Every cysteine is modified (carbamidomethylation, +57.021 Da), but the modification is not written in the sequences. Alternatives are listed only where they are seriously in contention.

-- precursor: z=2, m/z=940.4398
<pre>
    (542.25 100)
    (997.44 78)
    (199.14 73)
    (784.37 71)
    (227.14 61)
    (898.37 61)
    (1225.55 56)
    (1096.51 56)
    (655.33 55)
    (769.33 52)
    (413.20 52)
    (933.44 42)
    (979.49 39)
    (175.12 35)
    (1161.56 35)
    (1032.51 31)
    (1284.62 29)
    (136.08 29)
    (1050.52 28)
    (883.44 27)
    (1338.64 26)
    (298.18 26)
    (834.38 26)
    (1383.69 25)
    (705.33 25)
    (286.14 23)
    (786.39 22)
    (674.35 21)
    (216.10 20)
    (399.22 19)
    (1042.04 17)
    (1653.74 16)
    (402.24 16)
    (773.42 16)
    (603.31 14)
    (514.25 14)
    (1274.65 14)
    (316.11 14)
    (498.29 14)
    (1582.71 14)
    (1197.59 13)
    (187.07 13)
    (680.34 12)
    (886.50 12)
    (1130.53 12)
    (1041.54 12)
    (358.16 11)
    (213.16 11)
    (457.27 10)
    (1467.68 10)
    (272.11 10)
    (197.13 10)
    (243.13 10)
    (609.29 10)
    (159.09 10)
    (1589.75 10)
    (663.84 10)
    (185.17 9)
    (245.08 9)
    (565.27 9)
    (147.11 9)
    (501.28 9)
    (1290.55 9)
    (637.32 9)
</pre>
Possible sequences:
- (+26.02)-SLADELEVVEGM(+15.99)QFDR 85%
Calculated monoisotopic mass: 1878.8669 Da
Precursor error: -1.0 ppm
Cleavages seen: 11 of 15
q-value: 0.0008
Annotation: y1 = 175.12 | internal-AD = 187.07 | a2 = 199.14 | b2 = 227.14 | internal-EL = 243.13 | internal-DE = 245.08 | internal-VEG = 286.14 | b3 = 298.18 | internal-ADE = 316.11 | internal-DEL = 358.16 | b4 = 413.20 | a5 = 514.25 | b5 = 542.25 | y4 = 565.27 | b6-H2O = 637.32 | b6 = 655.33 | y6-CH4SO = 705.33 | y6 = 769.33 | b7 = 784.37 | y7-CH4SO = 834.38 | b8 = 883.44 | y7 = 898.37 | y8-CH4SO = 933.44 | y8 = 997.44 | y9-CH4SO = 1032.51 | y9 = 1096.51 | y10-CH4SO = 1161.56 | y10 = 1225.55 | y11 = 1338.64 | y12 = 1467.68 | y13 = 1582.71 | y14-CH4SO = 1589.75 | y14 = 1653.74

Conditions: The sample is from Cupriavidus necator H16. Recorded for this sample: strain: H16 (DSM 428); genome: GCA_000009285.2; material: whole cells; setting: chemostat steady state; medium: minimal medium, ammonium limitation (fructose carbon source); dilution rate: 0.25 per hour. Digestion enzyme: trypsin. The mass spectrometer used was Q Exactive HF, with HCD as the fragmentation method.